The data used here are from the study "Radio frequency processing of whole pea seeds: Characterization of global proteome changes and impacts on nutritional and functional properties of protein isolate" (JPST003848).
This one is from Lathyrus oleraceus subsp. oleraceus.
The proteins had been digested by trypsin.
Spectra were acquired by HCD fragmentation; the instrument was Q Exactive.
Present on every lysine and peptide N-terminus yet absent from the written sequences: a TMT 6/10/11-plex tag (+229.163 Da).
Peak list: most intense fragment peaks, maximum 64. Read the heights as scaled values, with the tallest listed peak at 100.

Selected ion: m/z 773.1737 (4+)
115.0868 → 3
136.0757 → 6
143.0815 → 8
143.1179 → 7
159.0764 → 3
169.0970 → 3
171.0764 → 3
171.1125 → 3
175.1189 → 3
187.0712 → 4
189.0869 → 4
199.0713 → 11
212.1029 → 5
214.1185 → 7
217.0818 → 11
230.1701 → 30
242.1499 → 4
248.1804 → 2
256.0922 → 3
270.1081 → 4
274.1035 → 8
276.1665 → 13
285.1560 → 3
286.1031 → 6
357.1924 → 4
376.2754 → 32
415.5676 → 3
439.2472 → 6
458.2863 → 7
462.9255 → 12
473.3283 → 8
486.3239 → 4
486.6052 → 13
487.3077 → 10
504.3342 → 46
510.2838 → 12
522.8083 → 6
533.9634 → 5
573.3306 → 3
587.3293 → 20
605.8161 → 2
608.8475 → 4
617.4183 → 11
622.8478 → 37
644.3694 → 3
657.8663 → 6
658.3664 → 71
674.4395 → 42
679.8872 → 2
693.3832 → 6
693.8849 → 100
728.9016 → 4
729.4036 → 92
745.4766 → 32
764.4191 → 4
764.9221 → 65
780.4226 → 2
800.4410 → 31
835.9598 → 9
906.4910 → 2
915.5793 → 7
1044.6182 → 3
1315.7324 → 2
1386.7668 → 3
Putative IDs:
1. QKAEEEAAAAAAAASESEGIAGIQK isolated at M+1, 0.99
Formula: C123[13C]12H225N32[15N]3O46
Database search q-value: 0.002
Stretches of unproven order: Q1-E4, A14-I20
What each peak is:
y1 +K	376.2754
y2 +Q	504.3342
y3 +I	617.4183
y4 +G	674.4395
y5 +A	745.4766
b4(2+)	458.2863
b5 +E	1044.6182
b5(2+)	522.8083
b6(2+) +E	587.3293
b7(2+) +A	622.8478
b8 +A	1315.7324
b8(2+)	658.3664
b9 +A	1386.7668
b9(2+)	693.8849
b10(2+) +A	729.4036
b11(2+) +A	764.9221
b12(2+) +A	800.4410
b13(2+) +A	835.9598
y2-18	486.3239
y2-17	487.3077
int. AA-28	115.0868
int. AA	143.0815
int. GI-28	143.1179
int. AS	159.0764
int. GI	171.1125
int. EG	187.0712
int. SE-28	189.0869
int. SE-18	199.0713
int. AAA	214.1185
int. SE	217.0818
int. IQ	242.1499
int. SEG-18	256.0922
int. SEG	274.1035
int. AAAA	285.1560
intact tag	230.1701